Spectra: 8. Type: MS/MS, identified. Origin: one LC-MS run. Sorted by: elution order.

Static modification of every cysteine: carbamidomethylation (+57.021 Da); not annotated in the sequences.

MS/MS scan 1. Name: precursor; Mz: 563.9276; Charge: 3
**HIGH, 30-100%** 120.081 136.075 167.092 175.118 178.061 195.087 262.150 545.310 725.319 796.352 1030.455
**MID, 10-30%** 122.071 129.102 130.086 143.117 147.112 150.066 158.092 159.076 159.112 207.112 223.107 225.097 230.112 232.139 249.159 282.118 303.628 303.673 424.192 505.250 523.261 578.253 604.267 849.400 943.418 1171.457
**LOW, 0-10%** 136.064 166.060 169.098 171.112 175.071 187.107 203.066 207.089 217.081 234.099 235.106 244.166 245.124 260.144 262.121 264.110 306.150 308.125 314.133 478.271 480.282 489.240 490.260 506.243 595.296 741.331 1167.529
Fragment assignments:
  175.118 y1
  262.150 y2
  578.253 y5
  725.319 y6
  796.352 y7
  943.418 y8
  1030.455 y9
  195.087 b2
  282.118 b3
  424.192 b5
  523.261 b6
  158.092 y1-17
  245.124 y2-17
  264.110 b3-18
  505.250 b6-18
  167.092 a2
  143.117 internal AV-28
  159.076 internal SA
  171.112 internal AV
  175.071 internal DS-28
  203.066 internal DS
  207.089 internal HS-18
  207.112 internal SF-28
  225.097 internal HS
  230.112 internal SAA
  235.106 internal SF
  120.081 immonium F
Likeliest peptide: GHSAAVHSFAFSNDSR (99%)

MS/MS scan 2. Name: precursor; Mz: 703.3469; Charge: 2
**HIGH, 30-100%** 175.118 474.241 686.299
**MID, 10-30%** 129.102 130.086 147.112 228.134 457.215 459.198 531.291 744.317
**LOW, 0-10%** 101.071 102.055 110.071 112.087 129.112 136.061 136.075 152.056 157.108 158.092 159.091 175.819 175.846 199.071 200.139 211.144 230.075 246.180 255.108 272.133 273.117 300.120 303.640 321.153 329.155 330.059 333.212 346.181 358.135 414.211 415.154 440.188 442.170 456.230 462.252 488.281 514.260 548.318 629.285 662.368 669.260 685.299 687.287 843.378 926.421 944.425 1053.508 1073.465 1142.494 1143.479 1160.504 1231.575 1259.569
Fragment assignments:
  147.112 y1
  246.180 y2
  333.212 y3
  462.252 y4
  662.368 y6
  514.260 b4
  629.285 b5
  744.317 b6
  843.378 b7
  944.425 b8
  1073.465 b9
  1160.504 b10
  1259.569 b11
  129.102 y1-18
  130.086 y1-17
  1231.575 y11-18
  926.421 b8-18
  1142.494 b10-18
  1143.479 b10-17
  129.112 a1
  102.055 immonium E
  112.087 immonium R-17
Likeliest peptide: RELDDDVTESVK (90%)

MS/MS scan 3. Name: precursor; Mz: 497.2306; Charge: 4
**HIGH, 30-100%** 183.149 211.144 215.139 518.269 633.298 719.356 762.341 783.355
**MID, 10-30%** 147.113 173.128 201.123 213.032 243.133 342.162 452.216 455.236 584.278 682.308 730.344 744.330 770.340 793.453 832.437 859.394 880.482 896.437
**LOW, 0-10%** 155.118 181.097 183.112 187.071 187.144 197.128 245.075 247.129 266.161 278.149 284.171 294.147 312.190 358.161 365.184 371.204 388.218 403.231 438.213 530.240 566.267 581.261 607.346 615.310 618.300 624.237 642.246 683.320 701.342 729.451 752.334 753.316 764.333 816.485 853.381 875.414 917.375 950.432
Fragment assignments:
  147.113 y1
  284.171 y2
  455.236 y4
  584.278 y5
  770.340 y7
  917.375 y8
  243.133 b2
  358.161 b3
  875.414 b7
  438.213 b7^2
  266.161 y2-18
  566.267 y5-18
  752.334 y7-18
  753.316 y7-17
  853.381 y8-64
  950.432 y9-64
  215.139 a2
Likeliest peptide: LEDFRVDPPM(ox)GEEGNHK (99%)

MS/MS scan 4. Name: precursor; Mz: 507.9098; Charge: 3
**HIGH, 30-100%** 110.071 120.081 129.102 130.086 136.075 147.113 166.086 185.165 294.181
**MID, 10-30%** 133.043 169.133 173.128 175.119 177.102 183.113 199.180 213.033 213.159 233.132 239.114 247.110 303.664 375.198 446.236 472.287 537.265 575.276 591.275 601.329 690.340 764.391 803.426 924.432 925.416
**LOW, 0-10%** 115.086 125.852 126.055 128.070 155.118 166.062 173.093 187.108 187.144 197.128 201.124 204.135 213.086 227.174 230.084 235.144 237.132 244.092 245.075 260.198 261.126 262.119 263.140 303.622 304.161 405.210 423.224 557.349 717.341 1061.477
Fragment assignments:
  147.113 y1
  294.181 y2
  423.224 y3
  537.265 y4
  764.391 y6
  1061.477 y8
  247.110 b2
  129.102 y1-18
  130.086 y1-17
  405.210 y3-18
  183.113 b2-64
  110.071 immonium H
  120.081 immonium F
  133.043 immonium C(cam)
Likeliest peptide: VM(ox)ITHCNLNEFK (99%)

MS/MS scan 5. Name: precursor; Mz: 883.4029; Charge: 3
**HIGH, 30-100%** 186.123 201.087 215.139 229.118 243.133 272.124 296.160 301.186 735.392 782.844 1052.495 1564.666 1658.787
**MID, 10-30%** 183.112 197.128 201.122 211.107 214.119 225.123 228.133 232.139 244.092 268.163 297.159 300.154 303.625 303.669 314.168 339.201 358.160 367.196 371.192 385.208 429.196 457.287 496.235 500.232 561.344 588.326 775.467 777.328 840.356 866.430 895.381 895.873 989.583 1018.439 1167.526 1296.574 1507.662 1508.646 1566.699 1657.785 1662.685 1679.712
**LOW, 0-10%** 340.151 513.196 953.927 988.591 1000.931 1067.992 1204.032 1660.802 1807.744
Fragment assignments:
  301.186 y3
  457.287 y4
  588.326 y5
  735.392 y6
  866.430 y7
  1052.495 y9
  1167.526 y10
  1296.574 y11
  1507.662 y13
  1564.666 y14
  782.844 y14^2
  1679.712 y15
  840.356 y15^2
  1807.744 y16
  953.927 y17^2
  1018.439 y18^2
  1067.992 y19^2
  243.133 b2
  314.168 b3
  385.208 b4
  186.123 y2-18
  1662.685 y15-17
  895.381 y16-18^2
  895.873 y16-17^2
  225.123 b2-18
  296.160 b3-18
  367.196 b4-18
  496.235 b5-18
  215.139 a2
  201.087 internal AE
  201.122 internal EV-28
  211.107 internal EV-18
  228.133 internal VQ
  229.118 internal EV
  244.092 internal QD
  272.124 internal AAE
  300.154 internal AEV
  340.151 internal EVE-18
  358.160 internal EVE
  371.192 internal AAEV
  429.196 internal AEVE
Likeliest peptide: ELAAEVEVQDGPNEDGEMFMRPGK (99%)

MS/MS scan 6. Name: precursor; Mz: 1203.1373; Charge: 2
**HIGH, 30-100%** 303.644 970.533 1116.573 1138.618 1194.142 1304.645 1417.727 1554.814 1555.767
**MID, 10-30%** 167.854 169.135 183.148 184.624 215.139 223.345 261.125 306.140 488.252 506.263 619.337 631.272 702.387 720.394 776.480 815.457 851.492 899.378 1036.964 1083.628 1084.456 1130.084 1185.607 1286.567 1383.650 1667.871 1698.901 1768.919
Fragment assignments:
  1116.573 y9
  1304.645 y11
  1417.727 y12
  1667.871 y14
  1768.919 y15
  1138.618 y20^2
  851.492 b8
  1130.084 b20^2
  306.140 b3-18
  506.263 b5-18
  619.337 b6-18
  720.394 b7-18
  970.533 b9-18
  1083.628 b10-18
  1194.142 precursor-18^2
  215.139 internal LT
Likeliest peptide: EPPLSLTIHLTSPVVREEMEK (90%)

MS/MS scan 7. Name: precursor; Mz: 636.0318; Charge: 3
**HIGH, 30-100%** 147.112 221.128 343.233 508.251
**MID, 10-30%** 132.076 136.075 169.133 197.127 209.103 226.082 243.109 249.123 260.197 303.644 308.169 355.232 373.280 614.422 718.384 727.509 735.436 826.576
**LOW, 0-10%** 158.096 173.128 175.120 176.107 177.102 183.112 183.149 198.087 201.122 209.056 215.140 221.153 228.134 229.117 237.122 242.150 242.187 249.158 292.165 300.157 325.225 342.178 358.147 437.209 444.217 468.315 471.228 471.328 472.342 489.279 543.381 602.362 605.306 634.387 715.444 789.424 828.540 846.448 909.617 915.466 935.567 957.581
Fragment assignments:
  147.112 y1
  260.197 y2
  373.280 y3
  472.342 y4
  543.381 y5
  614.422 y6
  727.509 y7
  826.576 y8
  735.436 y15^2
  209.103 b2
  308.169 b3
  437.209 b4
  508.251 b5
  605.306 b6
  718.384 b7
  789.424 b8
  846.448 b9
  242.187 y2-18
  909.617 y9-64
  915.466 b10-18
  242.150 internal IAG
  300.157 internal VEA
  355.232 internal VLAA
Likeliest peptide: AHVEAPIAGSM(ox)VLAAVLLK (99%)

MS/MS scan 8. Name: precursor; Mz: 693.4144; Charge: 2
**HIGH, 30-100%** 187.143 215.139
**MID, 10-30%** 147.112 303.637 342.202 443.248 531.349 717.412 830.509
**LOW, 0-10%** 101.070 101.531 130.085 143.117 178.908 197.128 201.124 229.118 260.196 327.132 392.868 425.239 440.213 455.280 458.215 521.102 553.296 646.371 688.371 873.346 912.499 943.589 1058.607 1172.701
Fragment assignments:
  147.112 y1
  260.196 y2
  531.349 y5
  646.371 y6
  717.412 y7
  1058.607 y10
  215.139 b2
  443.248 b4
  912.499 b9
  130.085 y1-17
  197.128 b2-18
  425.239 b4-18
  187.143 a2
  201.124 internal LD-28
  229.118 internal LD
  342.202 internal LLD
Likeliest peptide: TLLDILADGTILK (99%)

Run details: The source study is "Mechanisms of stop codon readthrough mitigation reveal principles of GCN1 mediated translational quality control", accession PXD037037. The study covers Caenorhabditis elegans and Homo sapiens. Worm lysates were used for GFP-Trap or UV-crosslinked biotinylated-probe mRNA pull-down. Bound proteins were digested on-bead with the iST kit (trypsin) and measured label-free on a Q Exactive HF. Protease used: trypsin. Instrument = Q Exactive HF; fragmentation = HCD.